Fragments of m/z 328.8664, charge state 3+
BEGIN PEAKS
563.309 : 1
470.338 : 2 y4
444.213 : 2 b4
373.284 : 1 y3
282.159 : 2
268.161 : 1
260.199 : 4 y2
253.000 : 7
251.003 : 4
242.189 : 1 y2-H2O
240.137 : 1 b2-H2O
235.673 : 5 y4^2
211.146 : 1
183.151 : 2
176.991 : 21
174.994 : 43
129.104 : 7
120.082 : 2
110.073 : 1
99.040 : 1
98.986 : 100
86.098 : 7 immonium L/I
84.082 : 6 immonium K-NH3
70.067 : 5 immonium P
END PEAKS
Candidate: KEEGAPLKL
Conf.: 0.85
Other contenders: -
Modified residues: none
Chemical formula: C44H77N11O14
Monoisotopic mass: 983.5651 Da
Bonds covered: 4 of 8
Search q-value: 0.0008
Species: Homo sapiens
Stretches of unproven order: K1-G4, K8-L9

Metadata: Sampled organism(s): Homo sapiens. Prep note: protease digestion skipped. Instrument: Q Exactive HF (fragmentation by HCD).